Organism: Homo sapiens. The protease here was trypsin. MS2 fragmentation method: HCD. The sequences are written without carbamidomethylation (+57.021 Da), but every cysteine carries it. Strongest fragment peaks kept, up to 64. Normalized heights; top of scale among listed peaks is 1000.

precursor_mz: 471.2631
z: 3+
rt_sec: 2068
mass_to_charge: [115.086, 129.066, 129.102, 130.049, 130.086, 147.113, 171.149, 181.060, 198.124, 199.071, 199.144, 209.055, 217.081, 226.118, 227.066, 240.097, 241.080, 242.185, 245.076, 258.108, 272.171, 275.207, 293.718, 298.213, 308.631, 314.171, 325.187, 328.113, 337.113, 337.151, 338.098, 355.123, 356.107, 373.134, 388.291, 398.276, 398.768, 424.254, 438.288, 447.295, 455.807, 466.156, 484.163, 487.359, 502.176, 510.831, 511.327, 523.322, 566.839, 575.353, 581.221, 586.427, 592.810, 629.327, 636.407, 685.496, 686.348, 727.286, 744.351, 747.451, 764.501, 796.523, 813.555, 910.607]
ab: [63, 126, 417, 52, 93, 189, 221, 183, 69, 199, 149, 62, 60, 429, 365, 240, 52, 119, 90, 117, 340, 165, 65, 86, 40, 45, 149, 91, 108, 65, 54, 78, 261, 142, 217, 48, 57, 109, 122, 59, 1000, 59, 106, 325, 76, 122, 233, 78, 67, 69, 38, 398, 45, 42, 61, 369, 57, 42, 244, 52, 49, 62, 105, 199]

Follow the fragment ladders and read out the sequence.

The uncharged mass of the precursor at m/z 471.2631 (3+) is 1410.767 Da.

The y series is read from the C-terminus and starts from water plus a proton (19.018):
y1 147.113: +128.095 = K
y2 275.207: +128.094 = K
y3 388.291: +113.084 = L/I
y4 487.359: +99.068 = V
y5 586.427: +99.068 = V
y6 685.496: +99.069 = V
y7 813.555: +128.059 = Q
y8 910.607: +97.052 = P
Gap from the last y ion to MH+: 501.17 = residues left unassigned

For the b series, read from the N-terminus and start from a proton (1.007):
b2 245.076: +244.069 = a mass that would fit D + E, or M(+15.99) + P
b4 502.176: +257.100 = a mass that would fit A + W, or C(+57.02) + P, or E + Q
b6 727.286: +225.110 = a mass that would fit P + Q

What the steps support is [gap 244.069][gap 257.100]PQVVVLKK; they leave the rest open. Each L may be isoleucine.

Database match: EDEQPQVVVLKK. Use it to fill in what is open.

The gap of 244.069 is ED, calculated 244.070.
The gap of 257.100 is EQ, calculated 257.101.
The peptide's calculated mass is 1410.772 Da.

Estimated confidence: 99%
Identified fragments: 455.807 y8 2+, 226.118 internal-QP, 129.102 y1-H2O, 586.427 y5, 685.496 y6, 227.066 b2-H2O, 487.359 y4, 356.107 b3-H2O, 240.097 internal-EQ-H2O, 511.327 y9-NH3 2+, 171.149 internal-VV-CO, 388.291 y3, 910.607 y8, 147.113 y1, 275.207 y2, 325.187 internal-PQV, 199.144 internal-VV, 373.134 internal-DEQ, 242.185 internal-LK, 258.108 internal-EQ, 424.254 internal-PQVV, 484.163 b4-H2O, 813.555 y7, 130.086 y1-NH3, 245.076 b2, 298.213 internal-VVV, 355.123 internal-DEQ-H2O, 523.322 internal-PQVVV, 502.176 b4, 198.124 internal-QP-CO, 575.353 y10-H2O 2+, 293.718 y5 2+, 796.523 y7-NH3, 636.407 internal-PQVVVL, 217.081 a2, 447.295 y8-NH3 2+, 398.768 y7-NH3 2+, 727.286 b6, 581.221 b5-H2O